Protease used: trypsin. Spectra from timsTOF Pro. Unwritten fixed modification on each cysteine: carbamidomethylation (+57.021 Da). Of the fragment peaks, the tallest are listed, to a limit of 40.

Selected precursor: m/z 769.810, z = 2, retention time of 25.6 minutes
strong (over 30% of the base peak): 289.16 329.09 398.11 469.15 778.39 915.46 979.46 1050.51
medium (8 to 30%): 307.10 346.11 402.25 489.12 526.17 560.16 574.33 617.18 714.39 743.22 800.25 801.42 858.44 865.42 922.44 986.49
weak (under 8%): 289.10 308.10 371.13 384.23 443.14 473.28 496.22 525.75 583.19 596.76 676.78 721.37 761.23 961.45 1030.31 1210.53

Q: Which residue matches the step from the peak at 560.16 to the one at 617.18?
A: The difference is 57.02, which corresponds to glycine (G), residue mass 57.02.

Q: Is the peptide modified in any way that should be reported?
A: Yes, the peptide is modified: cyclisation to pyroglutamate on the N-terminus and oxidation on M10.

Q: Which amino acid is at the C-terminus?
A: It is arginine (R).

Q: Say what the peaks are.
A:
* 289.10 = CAG internal
* 289.16 = y3+
* 329.09 = b3+
* 384.23 = y4-H2O+
* 402.25 = y4+
* 473.28 = y5+
* 489.12 = b4+
* 525.75 = y12++
* 560.16 = b5+
* 574.33 = y6+
* 596.76 = y13-H2O++
* 617.18 = b6+
* 676.78 = y14-H2O++
* 714.39 = y8-CH4SO+
* 721.37 = y7+
* 743.22 = b8-H2O+
* 761.23 = b8+
* 778.39 = y8+
* 800.25 = b9-H2O+
* 801.42 = y9-CH4SO+
* 858.44 = y10-CH4SO+
* 865.42 = y9+
* 915.46 = y11-CH4SO+
* 922.44 = y10+
* 961.45 = y11-H2O+
* 979.46 = y11+
* 986.49 = y12-CH4SO+
* 1050.51 = y12+
* 1210.53 = y13+

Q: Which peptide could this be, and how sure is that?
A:
1. (pyro)-QGCCAGGSGM(ox)TALGGR, 99%